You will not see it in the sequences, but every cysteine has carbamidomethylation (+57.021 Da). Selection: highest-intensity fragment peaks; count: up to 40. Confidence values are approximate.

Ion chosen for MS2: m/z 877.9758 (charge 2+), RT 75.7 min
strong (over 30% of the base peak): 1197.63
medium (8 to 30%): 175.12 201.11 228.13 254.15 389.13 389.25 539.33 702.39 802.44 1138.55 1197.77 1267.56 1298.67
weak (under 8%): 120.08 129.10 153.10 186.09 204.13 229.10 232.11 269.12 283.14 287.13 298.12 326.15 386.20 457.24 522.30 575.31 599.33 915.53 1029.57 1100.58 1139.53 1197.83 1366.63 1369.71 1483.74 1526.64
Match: ASINATPANINLADLTR
Confidence in the match: secure, 99%
Chemical formula: C74H127N23O26
Calculated mass: 1753.9323 Da
Explained intensity: 24%
Source protein: Transcription elongation factor SPT6 (SUPT6H, Q7KZ85)
Position in protein: 1534-1550
Organism: Homo sapiens
Stretches of unproven order: A1-N4, P7-A8, N11-L12, A13-D14, L15-T16
Assignments: 175.12 y(1) | 389.25 y(3) | 575.31 y(5) | 802.44 y(7) | 915.53 y(8) | 1029.57 y(9) | 599.33 y(11)++ | 386.20 b(4) | 457.24 b(5) | 254.15 b(3)-H2O | 269.12 int. NAT-H2O | 283.14 int. PAN | 287.13 int. NAT

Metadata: The sample analysed here came from Homo sapiens. Experimental condition: clinical group: histologically normal; time: fetal; material: placenta; extract: basic reversed-phase peptide fractionation; method: basic reversed-phase fractionation, LTQ Orbitrap Elite; fraction: 16. The peptide ions were fragmented by HCD.